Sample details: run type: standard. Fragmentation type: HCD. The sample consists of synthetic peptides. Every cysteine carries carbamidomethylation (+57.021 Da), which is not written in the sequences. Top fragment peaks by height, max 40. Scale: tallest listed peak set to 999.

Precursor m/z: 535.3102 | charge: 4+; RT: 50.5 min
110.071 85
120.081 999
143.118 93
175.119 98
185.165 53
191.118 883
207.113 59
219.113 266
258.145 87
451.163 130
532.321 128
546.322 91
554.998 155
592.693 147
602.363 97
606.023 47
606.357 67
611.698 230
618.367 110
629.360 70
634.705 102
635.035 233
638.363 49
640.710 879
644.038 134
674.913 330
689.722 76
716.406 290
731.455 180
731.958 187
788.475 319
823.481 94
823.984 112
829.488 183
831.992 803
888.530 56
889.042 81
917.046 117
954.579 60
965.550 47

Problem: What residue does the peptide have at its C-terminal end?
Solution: R (arginine).

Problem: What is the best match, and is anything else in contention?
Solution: AFSGLSNLLRLHLNSNLLR (99%)

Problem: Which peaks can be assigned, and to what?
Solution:
y1	175.119
y5	602.363
y6	716.406
y7	829.488
y10++	618.367
y11++	674.913
y12++	731.455
y13++	788.475
y14++	831.992
y14+++	554.998
y15++	888.530
y15+++	592.693
y16++	917.046
y16+++	611.698
y17+++	640.710
b2	219.113
y14-NH3++	823.481
a2	191.118
int(SGL)	258.145
imm. H	110.071
imm. F	120.081
y12++ isotope	731.958
y14-NH3++ isotope	823.984

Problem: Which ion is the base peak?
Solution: The ion observed at m/z 120.081 is imm. F. It represents the immonium ion of phenylalanine.

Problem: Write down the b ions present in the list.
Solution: b2.

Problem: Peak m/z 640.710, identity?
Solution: m/z 640.710 is assigned as y17+++, that is, the last 17 residues (SGLSNLLRLHLNSNLLR), charge 3+.